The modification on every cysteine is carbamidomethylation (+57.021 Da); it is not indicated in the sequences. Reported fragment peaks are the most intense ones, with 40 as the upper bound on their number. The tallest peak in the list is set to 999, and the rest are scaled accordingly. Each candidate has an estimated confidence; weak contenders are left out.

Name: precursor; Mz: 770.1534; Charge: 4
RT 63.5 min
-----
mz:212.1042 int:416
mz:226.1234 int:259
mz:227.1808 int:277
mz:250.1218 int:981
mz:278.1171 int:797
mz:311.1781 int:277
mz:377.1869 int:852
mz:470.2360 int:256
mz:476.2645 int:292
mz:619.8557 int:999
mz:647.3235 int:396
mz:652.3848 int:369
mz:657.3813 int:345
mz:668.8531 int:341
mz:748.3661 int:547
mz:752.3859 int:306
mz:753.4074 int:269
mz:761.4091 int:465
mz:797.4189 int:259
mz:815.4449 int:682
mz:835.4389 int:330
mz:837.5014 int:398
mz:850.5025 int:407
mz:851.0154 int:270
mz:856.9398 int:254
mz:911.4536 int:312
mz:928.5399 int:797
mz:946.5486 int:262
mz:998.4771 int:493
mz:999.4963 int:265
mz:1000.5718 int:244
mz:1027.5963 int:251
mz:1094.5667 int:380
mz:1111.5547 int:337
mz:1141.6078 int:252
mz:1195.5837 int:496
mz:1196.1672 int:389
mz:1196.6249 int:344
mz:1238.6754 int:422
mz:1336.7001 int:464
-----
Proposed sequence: NYVVVLSDGPALHPAHAPQISYTGPSSSGR
Probability correct: 90%
PTMs: none
Calculated mass: 3076.5366 Da
Precursor error: +15.5 ppm
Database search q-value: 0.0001
Protein match: Cytoplasmic protein NCK2 (NCK2, O43639)
Taxon: Homo sapiens
Observed mass: 3076.584 Da
Order not shown by the fragments: N1-Y2, V5-L6, S7-D8, G9-H13, P14-Q19, S21-Y22, G24-S26, S27-R30
Identified fragments: y7 = 647.3235; y8 = 748.3661; y10 = 998.4771; y11 = 1111.5547; y17²⁺ = 856.9398; y22²⁺ = 1094.5667; y24²⁺ = 1195.5837; b2 = 278.1171; b3 = 377.1869; b4 = 476.2645; b26²⁺ = 1336.7001; a2 = 250.1218; int. GPA = 226.1234

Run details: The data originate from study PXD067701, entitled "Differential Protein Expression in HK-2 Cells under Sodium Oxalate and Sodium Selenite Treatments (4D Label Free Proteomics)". The sample is from Homo sapiens. Sample conditions: strain: HK-2; material: cells. Digestion enzyme: trypsin. Recorded with HCD fragmentation (instrument: Q Exactive).